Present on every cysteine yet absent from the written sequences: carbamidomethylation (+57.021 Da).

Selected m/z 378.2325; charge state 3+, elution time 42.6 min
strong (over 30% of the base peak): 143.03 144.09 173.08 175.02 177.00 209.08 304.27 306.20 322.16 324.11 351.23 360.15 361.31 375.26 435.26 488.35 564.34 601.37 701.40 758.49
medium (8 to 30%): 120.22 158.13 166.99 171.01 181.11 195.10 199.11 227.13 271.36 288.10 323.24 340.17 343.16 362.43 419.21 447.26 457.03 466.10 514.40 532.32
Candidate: HAIPILLAER (prob. 0.99)
Formula: C52H89N15O13 | Calculated mass: 1131.6764 Da | Error: -0.7 ppm | Explained intensity: 40% | Cleavages seen: 8 of 9 | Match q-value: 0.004 | Protein: DEAD-box ATP-dependent RNA helicase 11 (RH11, Q8LA13) | Residues: 180-189 | Observed mass: 1131.676 Da | Stretches of unproven order: H1-A2
Marked peaks: b(3) at 322.16; y(2) at 304.27; y(4) at 488.35; y(1) at 175.02; b(2) at 209.08; b(7) at 758.49; y(3) at 375.26; y(5) at 601.37; b(4) at 419.21; b(5) at 532.32; a(2) at 181.11; y(1)-NH3 at 158.13

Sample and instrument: Derived from Arabidopsis thaliana. The sample: treatment: CLE45 peptide; material: roots; dose: 20 nM; time: 3 h treatment; extract: anti-GFP immunoprecipitate, gel lane 15-250 kDa. Digestion was done with trypsin. Instrument of acquisition: Orbitrap Fusion. Low-resolution MS/MS; allow 0.5 m/z on fragment masses.